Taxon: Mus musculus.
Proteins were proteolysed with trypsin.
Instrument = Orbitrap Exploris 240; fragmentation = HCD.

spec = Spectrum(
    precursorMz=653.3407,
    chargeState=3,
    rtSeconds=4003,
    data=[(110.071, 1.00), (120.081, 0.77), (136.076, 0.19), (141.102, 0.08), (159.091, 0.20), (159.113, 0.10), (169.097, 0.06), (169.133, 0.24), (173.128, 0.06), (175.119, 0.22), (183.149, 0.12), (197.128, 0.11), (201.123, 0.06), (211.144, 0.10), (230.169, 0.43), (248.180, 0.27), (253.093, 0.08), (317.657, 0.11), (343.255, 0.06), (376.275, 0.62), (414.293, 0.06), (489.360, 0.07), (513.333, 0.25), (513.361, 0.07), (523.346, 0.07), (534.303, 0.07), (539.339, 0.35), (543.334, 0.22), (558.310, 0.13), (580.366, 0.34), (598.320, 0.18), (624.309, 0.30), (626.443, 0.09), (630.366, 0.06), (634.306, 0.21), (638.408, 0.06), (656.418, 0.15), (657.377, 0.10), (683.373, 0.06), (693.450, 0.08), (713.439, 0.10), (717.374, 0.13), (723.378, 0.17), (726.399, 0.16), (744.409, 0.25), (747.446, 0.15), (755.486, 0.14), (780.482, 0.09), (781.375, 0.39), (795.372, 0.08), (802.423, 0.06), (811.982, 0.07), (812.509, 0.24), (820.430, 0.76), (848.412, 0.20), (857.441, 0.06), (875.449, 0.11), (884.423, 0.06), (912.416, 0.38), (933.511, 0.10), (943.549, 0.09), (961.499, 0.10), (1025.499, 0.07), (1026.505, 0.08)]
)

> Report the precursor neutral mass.
Take the m/z, subtract 1.00728, multiply what remains by 3, and you get 1957.000 Da.

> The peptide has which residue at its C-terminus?
R, that is, arginine.

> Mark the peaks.
175.119  y1
624.309  y6
723.378  y7
820.430  y8
933.511  y9
634.306  b3
781.375  b4
912.416  b5
1025.499  b6
802.423  y8-H2O
717.374  b4-CH4SO
848.412  b5-CH4SO
961.499  b6-CH4SO
884.423  a5
120.081  imm(F)
230.169  cleaved tag
1026.505  b6 13C

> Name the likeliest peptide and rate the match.
[TMT6plex]-M[Oxidation]QEFMILPVGASSFR (almost certain)